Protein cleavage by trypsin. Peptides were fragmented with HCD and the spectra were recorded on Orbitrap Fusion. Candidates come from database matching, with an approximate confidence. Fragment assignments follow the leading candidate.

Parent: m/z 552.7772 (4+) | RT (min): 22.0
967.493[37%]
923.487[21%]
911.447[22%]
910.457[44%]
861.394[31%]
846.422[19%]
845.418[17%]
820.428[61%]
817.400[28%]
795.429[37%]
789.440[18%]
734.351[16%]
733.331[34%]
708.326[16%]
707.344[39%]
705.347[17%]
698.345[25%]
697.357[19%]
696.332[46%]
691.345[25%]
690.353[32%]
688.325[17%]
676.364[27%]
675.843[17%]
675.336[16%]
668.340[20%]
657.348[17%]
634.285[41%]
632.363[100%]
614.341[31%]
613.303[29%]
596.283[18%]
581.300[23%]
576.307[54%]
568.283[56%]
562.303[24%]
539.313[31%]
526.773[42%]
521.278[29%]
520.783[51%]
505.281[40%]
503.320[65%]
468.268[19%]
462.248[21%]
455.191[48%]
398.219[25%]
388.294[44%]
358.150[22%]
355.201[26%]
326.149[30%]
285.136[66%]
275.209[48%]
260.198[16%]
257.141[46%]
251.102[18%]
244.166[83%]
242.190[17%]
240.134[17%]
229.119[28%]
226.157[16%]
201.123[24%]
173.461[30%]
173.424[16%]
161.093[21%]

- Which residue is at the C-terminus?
  Lysine, K.

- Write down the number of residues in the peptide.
  Its length is 18 residues.

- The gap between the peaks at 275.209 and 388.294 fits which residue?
  The distance between the peaks is 113.085, which fits the residue mass of leucine or isoleucine (L/I), 113.084.

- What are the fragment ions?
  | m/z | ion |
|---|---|
| 632.363 | y5 |
| 503.320 | y4 |
| 568.283 | b5 |
| 576.307 | b10^2 |
| 455.191 | b4 |
| 275.209 | y2 |
| 696.332 | b6 |
| 388.294 | y3 |
| 910.457 | y7 |
| 526.773 | b9^2 |
| 707.344 | b12^2 |
| 795.429 | y6 |
| 326.149 | b3 |
| 229.119 | int VE |
| 398.219 | y6^2 |
| 698.345 | b12-H2O^2 |
| 201.123 | int VE-CO |
| 462.248 | b8^2 |
| 161.093 | a2 |
| 923.487 | b8 |
| 668.340 | a6 |
| 242.190 | int LK |

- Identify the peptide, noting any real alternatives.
  1. TSHEIQKVEVM[Oxidation]DYEDLKK - 0.99